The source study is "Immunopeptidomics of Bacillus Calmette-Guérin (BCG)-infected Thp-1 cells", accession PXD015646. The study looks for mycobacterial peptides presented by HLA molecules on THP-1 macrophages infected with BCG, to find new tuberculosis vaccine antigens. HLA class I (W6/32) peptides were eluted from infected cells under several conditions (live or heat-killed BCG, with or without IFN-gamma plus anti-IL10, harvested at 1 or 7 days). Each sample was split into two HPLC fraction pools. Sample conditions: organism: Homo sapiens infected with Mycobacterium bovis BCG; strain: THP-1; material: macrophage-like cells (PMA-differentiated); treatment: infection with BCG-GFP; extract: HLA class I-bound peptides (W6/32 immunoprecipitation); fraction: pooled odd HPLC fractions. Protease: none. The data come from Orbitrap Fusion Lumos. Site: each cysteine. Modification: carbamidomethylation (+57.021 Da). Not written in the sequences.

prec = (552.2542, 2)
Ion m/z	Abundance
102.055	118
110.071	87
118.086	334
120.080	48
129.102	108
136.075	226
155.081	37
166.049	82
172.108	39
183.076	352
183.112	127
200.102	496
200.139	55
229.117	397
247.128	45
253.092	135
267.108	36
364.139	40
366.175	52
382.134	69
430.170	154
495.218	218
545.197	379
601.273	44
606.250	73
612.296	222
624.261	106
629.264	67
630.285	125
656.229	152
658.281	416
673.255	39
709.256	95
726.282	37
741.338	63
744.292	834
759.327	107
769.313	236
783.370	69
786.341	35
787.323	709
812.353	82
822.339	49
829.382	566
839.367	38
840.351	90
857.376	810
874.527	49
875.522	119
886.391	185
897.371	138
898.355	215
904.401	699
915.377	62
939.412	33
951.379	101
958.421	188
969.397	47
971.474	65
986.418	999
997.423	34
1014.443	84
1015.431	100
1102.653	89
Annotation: 118.086 -> y1 +V | 247.128 -> y2 +E | 612.296 -> y5 +HDL | 741.338 -> y6 +E | 904.401 -> y7 +Y | 200.102 -> b2 +AQ | 629.264 -> b5 +YEH | 744.292 -> b6 +D | 857.376 -> b7 +L | 986.418 -> b8 +E | 229.117 -> y2-18 | 886.391 -> y7-18 | 1014.443 -> y8-18 | 1015.431 -> y8-17 | 183.076 -> b2-17 | 726.282 -> b6-18 | 364.139 -> b6-17^2+ | 839.367 -> b7-18 | 840.351 -> b7-17 | 969.397 -> b8-17 | 172.108 -> a2 | 601.273 -> a5 | 829.382 -> a7 | 958.421 -> a8 | 253.092 -> int(HD) | 267.108 -> int(EH) | 366.175 -> int(HDL) | 382.134 -> int(EHD) | 430.170 -> int(YEH) | 495.218 -> int(EHDL) | 545.197 -> int(YEHD) | 102.055 -> immonium E | 110.071 -> immonium H | 136.075 -> immonium Y
Candidate: AQYEHDLEV, high, 99%
Modifications: none
Formula: C48H70N12O18
Calculated monoisotopic mass: 1102.4931 Da
Error: +0.7 ppm
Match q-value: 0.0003
Source protein: GTP-binding nuclear protein Ran (RAN, P62826)
Residues whose order the peaks leave open: A1-Q2